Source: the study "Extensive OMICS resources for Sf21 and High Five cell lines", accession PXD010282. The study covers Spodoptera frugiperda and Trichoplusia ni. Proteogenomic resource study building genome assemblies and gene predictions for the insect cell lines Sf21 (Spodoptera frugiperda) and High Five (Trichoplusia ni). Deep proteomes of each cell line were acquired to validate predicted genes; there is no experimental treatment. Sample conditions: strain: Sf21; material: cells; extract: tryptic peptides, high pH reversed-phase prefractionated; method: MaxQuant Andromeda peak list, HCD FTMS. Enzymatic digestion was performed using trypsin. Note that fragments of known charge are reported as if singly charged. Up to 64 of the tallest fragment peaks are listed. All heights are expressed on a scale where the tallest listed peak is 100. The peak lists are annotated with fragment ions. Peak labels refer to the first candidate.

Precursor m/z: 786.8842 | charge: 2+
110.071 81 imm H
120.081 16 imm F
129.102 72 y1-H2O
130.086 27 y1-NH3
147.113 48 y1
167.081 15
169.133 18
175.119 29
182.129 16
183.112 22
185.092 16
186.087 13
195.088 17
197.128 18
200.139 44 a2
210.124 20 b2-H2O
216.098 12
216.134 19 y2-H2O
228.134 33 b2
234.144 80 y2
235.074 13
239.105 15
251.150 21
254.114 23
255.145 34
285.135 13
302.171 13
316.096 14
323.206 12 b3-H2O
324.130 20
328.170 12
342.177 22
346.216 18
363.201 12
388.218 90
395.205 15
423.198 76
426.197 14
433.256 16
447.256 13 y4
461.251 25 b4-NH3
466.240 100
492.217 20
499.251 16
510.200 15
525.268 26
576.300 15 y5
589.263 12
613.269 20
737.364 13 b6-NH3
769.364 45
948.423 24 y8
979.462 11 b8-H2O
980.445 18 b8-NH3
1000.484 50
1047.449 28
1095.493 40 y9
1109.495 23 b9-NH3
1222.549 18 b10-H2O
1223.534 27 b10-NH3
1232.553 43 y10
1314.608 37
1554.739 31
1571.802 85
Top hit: QVLHFEQDENVSK (99%)
Chemical formula: C68H105N19O24
Cleavages seen: 8 of 12
Precursor neutral mass: 1571.754 Da
Residues the ladder does not order: Q1-V2, E6-D8, N10-V11